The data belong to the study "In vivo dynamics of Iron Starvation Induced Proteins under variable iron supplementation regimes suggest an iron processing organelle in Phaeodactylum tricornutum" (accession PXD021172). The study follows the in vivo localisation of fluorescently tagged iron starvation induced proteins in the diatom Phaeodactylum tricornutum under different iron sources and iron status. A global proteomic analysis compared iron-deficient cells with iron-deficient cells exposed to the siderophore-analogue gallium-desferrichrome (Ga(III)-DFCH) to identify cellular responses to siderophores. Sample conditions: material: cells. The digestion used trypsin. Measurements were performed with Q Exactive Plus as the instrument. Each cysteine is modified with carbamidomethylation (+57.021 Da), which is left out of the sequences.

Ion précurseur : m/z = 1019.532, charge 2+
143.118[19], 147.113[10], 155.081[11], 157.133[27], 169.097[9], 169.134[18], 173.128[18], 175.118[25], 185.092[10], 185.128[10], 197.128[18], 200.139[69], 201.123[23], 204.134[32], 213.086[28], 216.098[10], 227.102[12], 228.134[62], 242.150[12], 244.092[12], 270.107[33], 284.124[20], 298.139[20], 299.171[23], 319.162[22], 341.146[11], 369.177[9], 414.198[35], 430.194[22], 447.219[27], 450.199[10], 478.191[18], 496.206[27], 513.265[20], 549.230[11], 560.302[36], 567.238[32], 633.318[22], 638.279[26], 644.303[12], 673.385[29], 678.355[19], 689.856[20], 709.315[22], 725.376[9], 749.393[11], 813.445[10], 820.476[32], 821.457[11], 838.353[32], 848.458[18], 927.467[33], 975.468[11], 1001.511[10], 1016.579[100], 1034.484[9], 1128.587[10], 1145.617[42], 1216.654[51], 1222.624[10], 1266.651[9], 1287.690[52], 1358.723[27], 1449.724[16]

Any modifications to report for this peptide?
The answer is no.

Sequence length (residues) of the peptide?
20 residues long.

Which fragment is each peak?
1001.51 = y10+ | 1266.65 = y13+ +PPA | 228.13 = b2+ +NI | 299.17 = b3+ +A | 414.20 = b4+ +D | 513.27 = b5+ +V | 644.30 = b6+ +M | 633.32 = b12++ | 689.86 = b13++ +L | 1449.72 = b14+ +A | 725.38 = b14++ | 185.13 = y2-H2O+ | 200.14 = a2+ | 242.15 = internal AAV

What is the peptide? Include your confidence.
NIADVMKPPANNLAAVSEIA
How sure: secure

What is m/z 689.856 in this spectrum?
m/z 689.856: b13++, the first 13 residues (NIADVMKPPANNL), charge 2+.

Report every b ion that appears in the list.
b2, b3, b4, b5, b6, b12, b13 and b14.

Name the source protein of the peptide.
Uncharacterized protein (PTTT1_LOCUS39335, A0A8J9X6U3), residues 427 to 446.

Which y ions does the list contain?
y10 and y13.